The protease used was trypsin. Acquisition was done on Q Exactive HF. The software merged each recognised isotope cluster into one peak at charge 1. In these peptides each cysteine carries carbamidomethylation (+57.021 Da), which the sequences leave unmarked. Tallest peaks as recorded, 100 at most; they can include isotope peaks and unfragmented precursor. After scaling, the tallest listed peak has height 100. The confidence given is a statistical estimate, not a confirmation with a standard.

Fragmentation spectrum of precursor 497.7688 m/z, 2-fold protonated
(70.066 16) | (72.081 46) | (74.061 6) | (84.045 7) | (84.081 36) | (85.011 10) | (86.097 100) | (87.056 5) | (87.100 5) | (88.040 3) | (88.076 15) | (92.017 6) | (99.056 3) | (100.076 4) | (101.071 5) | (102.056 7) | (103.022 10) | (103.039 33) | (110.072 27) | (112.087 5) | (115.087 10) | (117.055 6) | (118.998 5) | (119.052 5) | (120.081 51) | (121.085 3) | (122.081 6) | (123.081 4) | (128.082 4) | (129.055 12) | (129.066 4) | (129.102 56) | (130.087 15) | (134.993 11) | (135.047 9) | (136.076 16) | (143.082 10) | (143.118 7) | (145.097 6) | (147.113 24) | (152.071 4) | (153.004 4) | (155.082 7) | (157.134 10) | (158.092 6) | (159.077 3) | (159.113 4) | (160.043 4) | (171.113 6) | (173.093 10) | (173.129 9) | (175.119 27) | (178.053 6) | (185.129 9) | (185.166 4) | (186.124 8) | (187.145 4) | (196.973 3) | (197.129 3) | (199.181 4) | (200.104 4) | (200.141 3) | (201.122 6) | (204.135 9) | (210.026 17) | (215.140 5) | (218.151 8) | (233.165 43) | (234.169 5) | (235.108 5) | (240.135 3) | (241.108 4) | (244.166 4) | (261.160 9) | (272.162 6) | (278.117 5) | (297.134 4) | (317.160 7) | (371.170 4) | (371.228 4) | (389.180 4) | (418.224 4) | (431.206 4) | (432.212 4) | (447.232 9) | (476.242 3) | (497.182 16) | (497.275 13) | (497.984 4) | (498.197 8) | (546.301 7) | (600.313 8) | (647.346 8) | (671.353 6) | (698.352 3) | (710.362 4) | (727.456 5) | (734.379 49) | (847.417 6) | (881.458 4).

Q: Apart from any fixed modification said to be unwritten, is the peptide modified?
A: No modifications to list.

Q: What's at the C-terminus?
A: Arginine [R].

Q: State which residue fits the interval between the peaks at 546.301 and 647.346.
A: Here the gap is 101.045, a match for threonine (T) with its residue mass of 101.048.

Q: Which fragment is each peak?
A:
175.119  y1 +R
447.232  y4 +NSA
546.301  y5 +V
647.346  y6 +T
734.379  y7 +S
881.458  y8 +F
261.160  b2 +LF
158.092  y1-17
233.165  a2
72.081  imm. V
74.061  imm. T
86.097  imm. L/I
87.056  imm. N
112.087  imm. R-17
120.081  imm. F
87.100  imm. L/I isotope
121.085  imm. F isotope
234.169  a2 isotope

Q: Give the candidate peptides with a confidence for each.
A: LFSTVNSAR
Match confidence: very high, 98%
Lower-ranked matches: nothing close

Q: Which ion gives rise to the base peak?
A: The signal at m/z 86.097 is annotated imm. L/I: the immonium ion of leucine or isoleucine.

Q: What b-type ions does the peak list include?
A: b2.

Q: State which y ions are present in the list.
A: y1, y4, y5, y6, y7 and y8.

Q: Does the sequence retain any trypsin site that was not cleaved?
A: Count: 0.